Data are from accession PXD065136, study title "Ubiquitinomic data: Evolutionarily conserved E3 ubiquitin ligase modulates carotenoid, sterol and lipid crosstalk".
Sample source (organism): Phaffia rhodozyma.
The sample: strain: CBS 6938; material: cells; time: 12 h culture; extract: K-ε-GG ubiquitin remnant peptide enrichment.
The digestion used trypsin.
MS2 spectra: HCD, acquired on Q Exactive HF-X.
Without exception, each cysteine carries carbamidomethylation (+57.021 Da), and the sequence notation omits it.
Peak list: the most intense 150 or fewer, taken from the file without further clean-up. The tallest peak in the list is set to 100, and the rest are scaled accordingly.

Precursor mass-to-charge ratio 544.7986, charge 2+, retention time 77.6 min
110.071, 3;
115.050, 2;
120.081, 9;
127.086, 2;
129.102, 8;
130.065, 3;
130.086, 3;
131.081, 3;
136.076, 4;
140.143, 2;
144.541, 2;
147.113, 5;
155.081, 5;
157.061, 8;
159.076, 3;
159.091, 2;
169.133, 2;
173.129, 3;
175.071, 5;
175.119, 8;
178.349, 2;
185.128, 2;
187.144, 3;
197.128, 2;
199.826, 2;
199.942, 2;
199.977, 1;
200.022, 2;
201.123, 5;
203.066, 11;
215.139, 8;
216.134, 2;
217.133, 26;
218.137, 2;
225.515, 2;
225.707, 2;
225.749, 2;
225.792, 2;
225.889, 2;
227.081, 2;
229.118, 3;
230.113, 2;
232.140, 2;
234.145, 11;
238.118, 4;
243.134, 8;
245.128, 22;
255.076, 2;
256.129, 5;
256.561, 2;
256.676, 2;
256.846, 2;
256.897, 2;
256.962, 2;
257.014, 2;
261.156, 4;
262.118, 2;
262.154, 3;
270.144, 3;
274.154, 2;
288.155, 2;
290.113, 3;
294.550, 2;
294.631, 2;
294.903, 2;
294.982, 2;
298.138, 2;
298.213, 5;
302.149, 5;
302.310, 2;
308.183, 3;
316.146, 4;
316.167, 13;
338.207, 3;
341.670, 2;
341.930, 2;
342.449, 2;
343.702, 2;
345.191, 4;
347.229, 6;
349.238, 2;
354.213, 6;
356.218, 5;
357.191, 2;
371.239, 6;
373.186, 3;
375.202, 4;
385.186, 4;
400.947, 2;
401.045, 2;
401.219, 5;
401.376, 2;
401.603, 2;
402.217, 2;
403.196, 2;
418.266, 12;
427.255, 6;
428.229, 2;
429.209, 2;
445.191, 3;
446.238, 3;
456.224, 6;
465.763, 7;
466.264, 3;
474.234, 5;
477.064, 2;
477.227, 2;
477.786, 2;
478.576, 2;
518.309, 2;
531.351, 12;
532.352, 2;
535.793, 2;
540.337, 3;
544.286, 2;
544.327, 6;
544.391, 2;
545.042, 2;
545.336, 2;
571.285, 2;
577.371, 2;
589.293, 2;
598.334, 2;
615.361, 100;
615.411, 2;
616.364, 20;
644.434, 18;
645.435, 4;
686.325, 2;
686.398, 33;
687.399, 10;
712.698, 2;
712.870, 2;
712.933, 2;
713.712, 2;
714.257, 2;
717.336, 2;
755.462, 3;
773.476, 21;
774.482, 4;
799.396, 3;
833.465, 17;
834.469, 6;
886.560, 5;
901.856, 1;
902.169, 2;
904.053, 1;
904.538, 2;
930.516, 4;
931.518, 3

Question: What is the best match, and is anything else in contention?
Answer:
1. TGPFAPFPVR, probability 0.99

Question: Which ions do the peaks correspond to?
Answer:
- y1, 175.119
- y3, 371.239
- y4, 518.309
- y5, 615.361
- y5^2, 308.183
- y6, 686.398
- y6^2, 343.702
- y7, 833.465
- y8, 930.516
- y8^2, 465.763
- b2, 159.076
- b3, 256.129
- b4, 403.196
- b5, 474.234
- b6, 571.285
- y3-NH3, 354.213
- y5-NH3, 598.334
- b3-H2O, 238.118
- b4-H2O, 385.186
- b5-H2O, 456.224
- a2, 131.081
- a4, 375.202
- a5, 446.238
- precursor-H2O^2, 535.793
- internal GPF, 302.149
- internal PFA, 316.167
- internal GPFA, 373.186
- F immonium, 120.081
- y8^2 isotope, 466.264
- y5 isotope, 616.364
- y6 isotope, 687.399
- y7 isotope, 834.469
- y8 isotope, 931.518
Probable co-eluting peptide: SDIELIALSK (2+, m/z 544.81): y1 147.113, b2 203.066, y2 234.145, y3 347.229, y4 418.266, b4 445.191, y5 531.351, y6 644.434, y7 773.476, y8 886.560